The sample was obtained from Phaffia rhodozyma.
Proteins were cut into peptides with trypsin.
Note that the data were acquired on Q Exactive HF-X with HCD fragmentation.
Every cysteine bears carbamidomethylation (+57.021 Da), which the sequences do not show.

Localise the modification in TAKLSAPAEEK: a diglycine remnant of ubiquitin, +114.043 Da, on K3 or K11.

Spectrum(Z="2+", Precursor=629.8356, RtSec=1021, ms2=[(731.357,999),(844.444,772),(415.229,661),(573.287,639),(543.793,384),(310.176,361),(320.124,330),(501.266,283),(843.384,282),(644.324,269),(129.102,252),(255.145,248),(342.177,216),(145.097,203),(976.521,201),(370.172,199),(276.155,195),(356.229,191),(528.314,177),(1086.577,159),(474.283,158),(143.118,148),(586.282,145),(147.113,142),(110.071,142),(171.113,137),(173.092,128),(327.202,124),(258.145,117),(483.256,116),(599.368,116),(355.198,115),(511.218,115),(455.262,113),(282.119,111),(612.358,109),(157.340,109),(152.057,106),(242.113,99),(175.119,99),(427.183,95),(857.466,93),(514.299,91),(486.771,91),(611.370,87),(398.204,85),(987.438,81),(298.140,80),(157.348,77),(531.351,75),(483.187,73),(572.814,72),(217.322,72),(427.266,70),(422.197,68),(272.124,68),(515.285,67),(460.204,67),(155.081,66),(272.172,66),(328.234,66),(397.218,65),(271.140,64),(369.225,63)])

ion(s): b3 at 415.229, y7 at 731.357 and y8 at 844.444 | fits: K3 | does not fit: K11. TAK[GG]LSAPAEEK, with K3 as the site.

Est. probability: 0.99
Fragment assignments: [(147.11, "y1"), (276.16, "y2"), (573.29, "y5"), (644.32, "y6"), (731.36, "y7"), (844.44, "y8"), (1086.58, "y9"), (543.79, "y9++"), (173.09, "b2"), (415.23, "b3"), (528.31, "b4"), (129.10, "y1-H2O"), (258.15, "y2-H2O"), (155.08, "b2-H2O"), (397.22, "b3-H2O"), (398.20, "b3-NH3"), (483.26, "b9-H2O++"), (145.10, "a2"), (298.14, "internal PAE"), (328.23, "internal K[GG]L-CO"), (356.23, "internal K[GG]L"), (427.18, "internal PAEE"), (427.27, "internal AK[GG]L"), (514.30, "internal AK[GG]LS")]